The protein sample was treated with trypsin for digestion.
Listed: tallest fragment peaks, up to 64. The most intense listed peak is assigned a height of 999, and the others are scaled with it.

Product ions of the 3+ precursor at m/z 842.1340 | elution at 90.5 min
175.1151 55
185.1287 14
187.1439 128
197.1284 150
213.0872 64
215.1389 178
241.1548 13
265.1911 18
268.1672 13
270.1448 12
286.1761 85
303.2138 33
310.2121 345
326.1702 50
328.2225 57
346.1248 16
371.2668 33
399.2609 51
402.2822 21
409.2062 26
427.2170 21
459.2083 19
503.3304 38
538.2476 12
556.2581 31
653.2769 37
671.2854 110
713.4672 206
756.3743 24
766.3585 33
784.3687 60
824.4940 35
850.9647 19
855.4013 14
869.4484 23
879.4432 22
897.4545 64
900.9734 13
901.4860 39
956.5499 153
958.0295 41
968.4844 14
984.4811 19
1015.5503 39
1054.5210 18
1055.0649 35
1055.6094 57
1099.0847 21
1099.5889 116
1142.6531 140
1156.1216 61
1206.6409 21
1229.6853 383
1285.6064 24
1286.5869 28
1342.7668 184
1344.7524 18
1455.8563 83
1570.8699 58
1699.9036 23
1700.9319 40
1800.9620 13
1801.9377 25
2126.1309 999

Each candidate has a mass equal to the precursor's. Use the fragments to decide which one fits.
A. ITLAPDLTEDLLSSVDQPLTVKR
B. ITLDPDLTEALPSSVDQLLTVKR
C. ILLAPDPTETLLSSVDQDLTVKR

ITLAPDLTEDLLSSVDQPLTVKR, choice A. b and y ions matched to peaks: 18 for A, 9 for B and 3 for C.

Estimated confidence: confident, 99%
Ion assignments: 185.1287 [internal LA], 187.1439 [a2], 197.1284 [b2-18], 213.0872 [internal PD], 215.1389 [b2], 268.1672 [internal TLA-18], 286.1761 [internal TLA], 303.2138 [y2], 310.2121 [b3-18], 326.1702 [internal PDL], 328.2225 [b3], 346.1248 [internal TED], 371.2668 [a4], 399.2609 [b4], 402.2822 [y3], 427.2170 [internal PDLT], 459.2083 [internal DLTE], 503.3304 [y4], 556.2581 [internal PDLTE], 671.2854 [internal PDLTED], 713.4672 [y6], 824.4940 [y7-17], 956.5499 [y8], 1055.0649 [y19-17^2], 1055.6094 [y9], 1099.0847 [y20^2], 1142.6531 [y10], 1229.6853 [y11], 1342.7668 [y12], 1455.8563 [y13], 1570.8699 [y14], 1699.9036 [y15], 1800.9620 [y16], 2126.1309 [y19]